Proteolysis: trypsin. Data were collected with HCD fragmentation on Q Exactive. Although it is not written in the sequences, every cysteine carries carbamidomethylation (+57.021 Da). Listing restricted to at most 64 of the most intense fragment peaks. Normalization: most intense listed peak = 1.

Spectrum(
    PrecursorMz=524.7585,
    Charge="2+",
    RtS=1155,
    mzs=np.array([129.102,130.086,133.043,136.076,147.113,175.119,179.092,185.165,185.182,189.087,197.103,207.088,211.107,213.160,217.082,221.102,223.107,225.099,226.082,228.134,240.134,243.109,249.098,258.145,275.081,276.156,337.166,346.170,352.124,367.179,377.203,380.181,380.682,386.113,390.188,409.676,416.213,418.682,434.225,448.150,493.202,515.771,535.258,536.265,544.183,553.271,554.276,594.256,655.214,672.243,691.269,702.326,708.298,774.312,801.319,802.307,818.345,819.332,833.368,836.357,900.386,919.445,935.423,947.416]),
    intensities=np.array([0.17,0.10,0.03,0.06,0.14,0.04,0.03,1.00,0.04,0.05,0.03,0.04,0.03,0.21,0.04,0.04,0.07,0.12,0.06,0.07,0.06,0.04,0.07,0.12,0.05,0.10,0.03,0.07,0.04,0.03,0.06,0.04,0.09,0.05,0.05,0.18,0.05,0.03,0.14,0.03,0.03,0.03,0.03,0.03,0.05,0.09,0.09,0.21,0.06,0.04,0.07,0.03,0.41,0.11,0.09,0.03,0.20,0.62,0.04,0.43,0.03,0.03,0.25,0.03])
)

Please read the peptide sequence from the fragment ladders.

The neutral mass calculated from the precursor m/z 524.7585 and charge 2+ is 1047.502 Da.

y ladder from the C-terminus, baseline water + proton = 19.018:
y1 147.113: +128.095 = K
y2 276.156: +129.043 = E
y3 377.203: +101.047 = T
y4 434.225: +57.022 = G
y5 594.256: +160.031 = C(+57.02)
y6 708.298: +114.042 = N
y7 836.357: +128.059 = Q
y8 935.423: +99.066 = V
What remains between the final y ion and the whole peptide (MH+)? 113.09 = L/I

Result: IVQNCGTEK, 1047.502 Da (calculated). Note that the steps do not separate L from I.

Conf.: high, 99%
Peak identities: 129.10 -> y1-18 | 130.09 -> y1-17 | 133.04 -> Imm-C(cam) | 147.11 -> y1 | 185.17 -> a2 | 213.16 -> b2 | 228.13 -> int. VQ | 243.11 -> int. QN | 258.15 -> y2-18 | 275.08 -> int. NC | 276.16 -> y2 | 377.20 -> y3 | 409.68 -> y7-18^2 | 416.21 -> y4-18 | 418.68 -> y7^2 | 434.23 -> y4 | 448.15 -> int. CGTE | 594.26 -> y5 | 691.27 -> y6-17 | 708.30 -> y6 | 818.35 -> y7-18 | 819.33 -> y7-17 | 836.36 -> y7 | 935.42 -> y8